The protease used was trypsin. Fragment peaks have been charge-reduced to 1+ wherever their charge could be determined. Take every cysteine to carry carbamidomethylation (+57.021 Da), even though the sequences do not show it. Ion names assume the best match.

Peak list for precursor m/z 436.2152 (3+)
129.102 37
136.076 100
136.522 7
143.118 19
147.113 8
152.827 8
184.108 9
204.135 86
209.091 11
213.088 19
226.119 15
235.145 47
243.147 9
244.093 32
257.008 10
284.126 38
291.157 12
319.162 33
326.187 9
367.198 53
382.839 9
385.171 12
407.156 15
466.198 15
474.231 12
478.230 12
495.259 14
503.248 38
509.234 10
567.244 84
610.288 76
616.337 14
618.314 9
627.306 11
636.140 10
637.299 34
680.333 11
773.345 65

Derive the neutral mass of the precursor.
Take the m/z, subtract 1.00728, multiply what remains by 3, and you get 1305.624 Da.

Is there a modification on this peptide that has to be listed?
Yes - oxidation on M9.

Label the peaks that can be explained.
{"147.113": "y1", "204.135": "y2", "319.162": "y3", "466.198": "y4", "567.244": "y5", "284.126": "y5 2+", "680.333": "y6", "243.147": "b2", "627.306": "b6", "129.102": "y1-H2O", "503.248": "y5-CH4SO", "226.119": "b2-NH3", "509.234": "b5-NH3", "610.288": "b6-NH3", "385.171": "int. PDAT"}

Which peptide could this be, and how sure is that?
{"NKPDATLTM[Oxidation]DGK": 0.99}

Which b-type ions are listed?
b2 and b6.

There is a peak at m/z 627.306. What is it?
The peak at m/z 627.306 is the ion b6, which here means the first 6 residues (NKPDAT), charge 1+.